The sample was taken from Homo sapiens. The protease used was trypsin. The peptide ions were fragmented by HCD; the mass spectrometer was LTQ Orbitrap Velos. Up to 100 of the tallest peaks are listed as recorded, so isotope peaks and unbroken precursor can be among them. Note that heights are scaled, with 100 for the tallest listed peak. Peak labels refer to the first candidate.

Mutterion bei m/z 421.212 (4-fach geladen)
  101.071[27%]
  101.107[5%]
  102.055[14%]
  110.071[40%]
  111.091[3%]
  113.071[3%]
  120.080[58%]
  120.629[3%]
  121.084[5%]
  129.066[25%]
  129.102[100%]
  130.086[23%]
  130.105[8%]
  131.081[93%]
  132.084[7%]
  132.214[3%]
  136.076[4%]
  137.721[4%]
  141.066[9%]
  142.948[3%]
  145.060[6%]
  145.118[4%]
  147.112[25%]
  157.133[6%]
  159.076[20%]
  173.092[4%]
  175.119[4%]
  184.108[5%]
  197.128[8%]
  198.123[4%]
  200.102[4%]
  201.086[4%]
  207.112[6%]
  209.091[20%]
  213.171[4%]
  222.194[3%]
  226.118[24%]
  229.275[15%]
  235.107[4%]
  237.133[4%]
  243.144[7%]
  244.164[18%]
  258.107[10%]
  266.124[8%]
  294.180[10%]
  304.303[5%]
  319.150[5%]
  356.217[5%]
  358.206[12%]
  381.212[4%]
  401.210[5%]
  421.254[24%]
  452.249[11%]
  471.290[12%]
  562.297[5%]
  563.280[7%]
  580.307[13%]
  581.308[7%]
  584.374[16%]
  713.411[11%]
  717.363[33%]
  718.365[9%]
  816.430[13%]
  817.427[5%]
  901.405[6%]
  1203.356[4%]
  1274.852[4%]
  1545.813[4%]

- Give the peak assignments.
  [(101.071, "Imm-Q"), (101.107, "Imm-K"), (110.071, "Imm-H"), (120.080, "Imm-F"), (121.084, "Imm-F iso1"), (129.102, "y1-H2O"), (130.086, "y1-NH3"), (130.105, "y1-H2O iso1"), (131.081, "a2"), (132.084, "a2 iso1"), (141.066, "b2-H2O"), (145.060, "int(SG)"), (147.112, "y1"), (159.076, "b2"), (200.102, "int(QA)"), (207.112, "int(SF-CO)"), (235.107, "int(SF)"), (237.133, "int(VH)"), (243.144, "int(NK)"), (266.124, "int(HQ)"), (294.180, "y2"), (381.212, "y3"), (401.210, "b4"), (452.249, "y4"), (562.297, "y5-H2O"), (563.280, "y5-NH3"), (580.307, "y5"), (581.308, "y5 iso1"), (717.363, "y6"), (718.365, "y6 iso1"), (816.430, "y7"), (817.427, "y7 iso1")]

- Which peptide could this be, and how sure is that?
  {"SANKSGSSFVHQASFK": "almost certain"}

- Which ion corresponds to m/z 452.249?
  The ion observed at m/z 452.249 is y4. It represents the last 4 residues (ASFK), charge 1+.